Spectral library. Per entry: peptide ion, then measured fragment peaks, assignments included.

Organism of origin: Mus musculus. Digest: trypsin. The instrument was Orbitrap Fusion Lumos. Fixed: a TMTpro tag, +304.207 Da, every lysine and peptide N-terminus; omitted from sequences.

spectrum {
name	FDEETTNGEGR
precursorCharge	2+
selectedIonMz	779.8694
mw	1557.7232
- 158.092 | 15 [y1-NH3]
- 175.119 | 25 [y1]
- 215.113 | 9 [y2-NH3]
- 230.170 | 20
- 232.140 | 56 [y2]
- 233.180 | 5
- 305.214 | 14 [intact tag]
- 418.204 | 16 [y4]
- 424.288 | 10 [a1]
- 452.283 | 18 [b1]
- 498.194 | 6
- 515.221 | 14 [y5-NH3]
- 532.247 | 10 [y5]
- 567.309 | 34 [b2]
- 633.295 | 13 [y6]
- 696.352 | 17 [b3]
- 734.342 | 37 [y7]
- 797.398 | 7 [a4]
- 825.393 | 25 [b4]
- 827.437 | 7
- 863.385 | 27 [y8]
- 908.429 | 6 [b5-H2O]
- 926.440 | 11 [b5]
- 974.416 | 12 [y9-H2O]
- 992.427 | 93 [y9]
- 1009.479 | 10 [b6-H2O]
- 1090.429 | 6 [y10-NH3]
- 1107.453 | 23 [y10]
- 1198.555 | 6 [b8]
- 1254.520 | 11
- 1311.546 | 9
- 1326.558 | 7
- 1329.568 | 13
- 1354.567 | 8
- 1380.569 | 19
- 1397.594 | 35
- 1398.591 | 100
- 1426.590 | 5
- 1514.703 | 5
- 1540.716 | 11
}
Reliability: very high

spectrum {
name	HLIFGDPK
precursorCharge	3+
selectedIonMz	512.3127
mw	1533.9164
- 110.071 | 51 [imm. H]
- 120.080 | 39 [imm. F]
- 136.075 | 6
- 175.119 | 33
- 207.643 | 9
- 221.640 | 16 [b1++]
- 230.170 | 23
- 248.193 | 8
- 305.214 | 53 [intact tag]
- 319.193 | 14
- 320.123 | 7 [internal FGD]
- 322.240 | 11
- 371.679 | 7
- 388.288 | 35
- 396.096 | 9
- 404.283 | 14
- 414.278 | 14 [a1]
- 418.299 | 9
- 423.236 | 7
- 440.283 | 9
- 442.273 | 92 [b1]
- 451.319 | 57 [y1]
- 522.356 | 6
- 548.372 | 100 [y2]
- 555.357 | 72 [b2]
- 564.404 | 15
- 580.360 | 7
- 591.416 | 7
- 640.445 | 18 [a3]
- 668.443 | 8 [b3]
- 678.448 | 6
- 687.395 | 12
- 720.424 | 9 [y4]
- 726.407 | 16
- 791.458 | 8
- 867.487 | 14 [y5]
- 1214.648 | 19
- 1218.664 | 6
- 1224.685 | 21
- 1374.790 | 28
}
Reliability: very high

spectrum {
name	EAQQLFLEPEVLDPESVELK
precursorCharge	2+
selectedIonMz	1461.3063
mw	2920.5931
- 230.170 | 15
- 233.180 | 10
- 305.214 | 16 [intact tag]
- 319.194 | 5
- 326.172 | 9 [internal PEV]
- 388.288 | 6
- 404.284 | 8
- 406.261 | 5 [a1]
- 434.257 | 34 [b1]
- 451.319 | 56 [y1]
- 453.198 | 7
- 505.294 | 28 [b2]
- 554.280 | 14 [internal PEVLD]
- 564.404 | 36 [y2]
- 605.357 | 6 [a3]
- 633.352 | 39 [b3]
- 650.378 | 8
- 675.433 | 6 [y3-H2O]
- 693.446 | 22 [y3]
- 733.418 | 10 [a4]
- 761.411 | 66 [b4]
- 792.513 | 10 [y4]
- 846.498 | 11 [a5]
- 874.494 | 75 [b5]
- 879.547 | 13 [y5]
- 951.527 | 5
- 993.568 | 14 [a6]
- 1021.564 | 63 [b6]
- 1087.631 | 9 [y7-H2O]
- 1105.642 | 100 [y7]
- 1134.647 | 38 [b7]
- 1218.596 | 5
- 1220.672 | 12 [y8]
- 1247.666 | 8
- 1263.688 | 56 [b8]
- 1333.750 | 8 [y9]
- 1658.916 | 19 [y12]
- 1770.953 | 7
- 1817.962 | 9
- 2371.223 | 8
}
Reliability: very high

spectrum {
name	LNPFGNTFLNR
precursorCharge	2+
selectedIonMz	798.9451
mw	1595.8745
- 120.081 | 11 [imm. F]
- 175.119 | 34 [y1]
- 230.170 | 21
- 233.180 | 6
- 255.109 | 7
- 272.135 | 15 [y2-NH3]
- 289.162 | 9 [y2]
- 305.214 | 34 [intact tag]
- 385.219 | 6 [y3-NH3]
- 390.304 | 36 [a1]
- 402.246 | 8 [y3]
- 416.193 | 10 [internal NPFG]
- 418.298 | 64 [b1]
- 451.319 | 10
- 504.346 | 12 [a2]
- 532.341 | 75 [b2]
- 549.314 | 10 [y4]
- 650.362 | 10 [y5]
- 747.378 | 9 [y6-NH3]
- 776.461 | 18 [b4]
- 821.425 | 21 [y7]
- 833.483 | 12 [b5]
- 947.525 | 9 [b6]
- 968.492 | 9 [y8]
- 1030.564 | 8 [b7-H2O]
- 1048.530 | 16
- 1048.574 | 10 [b7]
- 1065.546 | 84 [y9]
- 1161.578 | 6 [y10-H2O]
- 1162.565 | 17 [y10-NH3]
- 1179.589 | 65 [y10]
- 1190.560 | 6
- 1292.674 | 13
- 1364.707 | 6
- 1367.717 | 20
- 1418.725 | 12
- 1435.745 | 41
- 1436.745 | 100
- 1439.756 | 89
- 1579.860 | 15
}
Reliability: very high